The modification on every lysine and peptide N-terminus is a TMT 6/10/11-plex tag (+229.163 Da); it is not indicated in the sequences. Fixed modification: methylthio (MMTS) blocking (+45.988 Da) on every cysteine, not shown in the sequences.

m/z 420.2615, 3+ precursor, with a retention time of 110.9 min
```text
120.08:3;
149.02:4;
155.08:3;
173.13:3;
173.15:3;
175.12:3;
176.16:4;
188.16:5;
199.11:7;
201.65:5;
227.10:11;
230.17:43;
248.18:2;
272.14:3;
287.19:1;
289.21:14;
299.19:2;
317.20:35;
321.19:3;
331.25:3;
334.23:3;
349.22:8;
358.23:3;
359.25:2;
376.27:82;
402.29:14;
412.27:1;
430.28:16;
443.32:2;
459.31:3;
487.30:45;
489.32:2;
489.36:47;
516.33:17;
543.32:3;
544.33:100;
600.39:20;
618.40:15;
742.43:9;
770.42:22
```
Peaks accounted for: 155.08 [internal GP], 199.11 [internal PE-CO], 227.10 [internal PE], 230.17 [whole tag], 289.21 [a1], 317.20 [b1], 349.22 [y4-H2O²⁺], 358.23 [y4²⁺], 359.25 [y1-NH3], 376.27 [y1], 402.29 [a2], 412.27 [b2-H2O], 430.28 [b2], 459.31 [a3], 487.30 [b3], 489.36 [y2], 516.33 [a4], 544.33 [b4], 600.39 [y3-H2O], 618.40 [y3], 742.43 [a6], 770.42 [b6]
Suggested sequence: SIGGPELK - very strong
Modified residues: only the fixed ones
Chemical formula: C51[13C]8H101N11[15N]2O16
Precursor mass error: -5.7 ppm
Share of listed intensity explained: 91%
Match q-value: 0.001
Observed mass: 1257.763 Da

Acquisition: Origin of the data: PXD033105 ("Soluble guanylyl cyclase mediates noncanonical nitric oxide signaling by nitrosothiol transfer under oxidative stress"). Species in the dataset: Mus musculus and Rattus norvegicus. The digest was prepared with trypsin. Mass spectrometer: Q Exactive HF.